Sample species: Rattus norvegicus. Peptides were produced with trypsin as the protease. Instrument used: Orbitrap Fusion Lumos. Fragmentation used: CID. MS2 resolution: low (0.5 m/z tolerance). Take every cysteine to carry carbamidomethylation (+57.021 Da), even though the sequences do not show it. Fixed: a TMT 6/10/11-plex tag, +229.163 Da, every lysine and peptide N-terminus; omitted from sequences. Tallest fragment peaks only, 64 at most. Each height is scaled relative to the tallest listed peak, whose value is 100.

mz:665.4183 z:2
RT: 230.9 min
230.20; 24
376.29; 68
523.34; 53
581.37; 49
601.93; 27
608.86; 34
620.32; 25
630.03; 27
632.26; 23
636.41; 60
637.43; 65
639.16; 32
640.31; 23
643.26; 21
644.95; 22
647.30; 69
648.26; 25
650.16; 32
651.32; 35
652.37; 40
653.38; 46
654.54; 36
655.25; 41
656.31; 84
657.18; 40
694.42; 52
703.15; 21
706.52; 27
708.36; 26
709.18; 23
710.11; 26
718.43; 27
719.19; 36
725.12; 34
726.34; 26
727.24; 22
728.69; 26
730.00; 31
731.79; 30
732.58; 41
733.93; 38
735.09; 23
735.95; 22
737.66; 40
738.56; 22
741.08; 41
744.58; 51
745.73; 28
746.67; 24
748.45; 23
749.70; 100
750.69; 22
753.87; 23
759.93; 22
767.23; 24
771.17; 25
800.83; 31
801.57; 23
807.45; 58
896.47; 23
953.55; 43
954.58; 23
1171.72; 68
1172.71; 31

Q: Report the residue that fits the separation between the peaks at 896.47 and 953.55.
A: Spacing 57.08 -> glycine (G), residue mass 57.02.

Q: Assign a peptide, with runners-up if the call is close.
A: FGFILFK, secure, 99%

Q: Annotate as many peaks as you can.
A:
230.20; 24 ?
376.29; 68 y1
523.34; 53 y2
581.37; 49 b3
601.93; 27 ?
608.86; 34 ?
620.32; 25 ?
630.03; 27 ?
632.26; 23 ?
636.41; 60 y3
637.43; 65 ?
639.16; 32 ?
640.31; 23 ?
643.26; 21 ?
644.95; 22 ?
647.30; 69 ?
648.26; 25 ?
650.16; 32 ?
651.32; 35 ?
652.37; 40 ?
653.38; 46 ?
654.54; 36 ?
655.25; 41 ?
656.31; 84 p-H2O++
657.18; 40 ?
694.42; 52 b4
703.15; 21 ?
706.52; 27 ?
708.36; 26 ?
709.18; 23 ?
710.11; 26 ?
718.43; 27 ?
719.19; 36 ?
725.12; 34 ?
726.34; 26 ?
727.24; 22 ?
728.69; 26 ?
730.00; 31 ?
731.79; 30 ?
732.58; 41 ?
733.93; 38 ?
735.09; 23 ?
735.95; 22 ?
737.66; 40 ?
738.56; 22 ?
741.08; 41 ?
744.58; 51 ?
745.73; 28 ?
746.67; 24 ?
748.45; 23 ?
749.70; 100 y4
750.69; 22 y4 isotope
753.87; 23 ?
759.93; 22 ?
767.23; 24 ?
771.17; 25 ?
800.83; 31 ?
801.57; 23 ?
807.45; 58 b5
896.47; 23 y5
953.55; 43 y6
954.58; 23 b6
1171.72; 68 ?
1172.71; 31 ?

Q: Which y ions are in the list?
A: y1, y2, y3, y4, y5 and y6.

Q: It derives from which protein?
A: Heterogeneous nuclear ribonucleoprotein A/B (Hnrnpab, A6HE59), residues 118 to 124; number of other genes with the same peptide: 2.

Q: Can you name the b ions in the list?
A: b3, b4, b5 and b6.

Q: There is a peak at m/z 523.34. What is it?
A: The ion observed at m/z 523.34 is y2. It represents the last 2 residues (FK), charge 1+.